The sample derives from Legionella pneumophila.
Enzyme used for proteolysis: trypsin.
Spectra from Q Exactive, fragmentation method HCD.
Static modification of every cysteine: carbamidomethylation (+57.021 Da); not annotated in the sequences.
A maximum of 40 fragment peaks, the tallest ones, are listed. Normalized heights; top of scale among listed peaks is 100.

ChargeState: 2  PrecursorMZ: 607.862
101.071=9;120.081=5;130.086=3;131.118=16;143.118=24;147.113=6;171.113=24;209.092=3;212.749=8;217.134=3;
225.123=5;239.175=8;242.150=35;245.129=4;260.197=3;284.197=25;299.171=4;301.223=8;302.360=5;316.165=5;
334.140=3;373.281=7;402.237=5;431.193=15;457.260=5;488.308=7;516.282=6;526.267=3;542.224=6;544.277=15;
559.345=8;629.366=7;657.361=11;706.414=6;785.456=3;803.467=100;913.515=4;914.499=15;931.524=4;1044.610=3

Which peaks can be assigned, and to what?
147.11 -> y1 +K | 260.20 -> y2 +L | 373.28 -> y3 +L | 488.31 -> y4 +D | 559.35 -> y5 +A | 706.41 -> y6 +F | 803.47 -> y7 +P | 402.24 -> y7²⁺ | 931.52 -> y8 +Q | 1044.61 -> y9 +L | 171.11 -> b2 +GL | 284.20 -> b3 +L | 130.09 -> y1-NH3 | 785.46 -> y7-H2O | 913.52 -> y8-H2O | 914.50 -> y8-NH3 | 457.26 -> y8-H2O²⁺ | 143.12 -> a2 | 217.13 -> internal PF-CO | 242.15 -> internal LQ | 245.13 -> internal PF | 316.17 -> internal PFA | 334.14 -> internal FAD | 431.19 -> internal PFAD | 544.28 -> internal PFADL | 657.36 -> internal PFADLL | 101.07 -> imm Q | 120.08 -> imm F

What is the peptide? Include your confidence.
GLLQPFADLLK, near certain, 99%

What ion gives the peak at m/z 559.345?
The peak at m/z 559.345 is the ion y5, which here means the last 5 residues (ADLLK), charge 1+.

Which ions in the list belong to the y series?
y1, y2, y3, y4, y5, y6, y7, y8 and y9.

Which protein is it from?
NADH-quinone oxidoreductase subunit H (nuoH, Q5ZRU5), residues 53 to 63.

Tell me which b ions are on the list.
b2 and b3.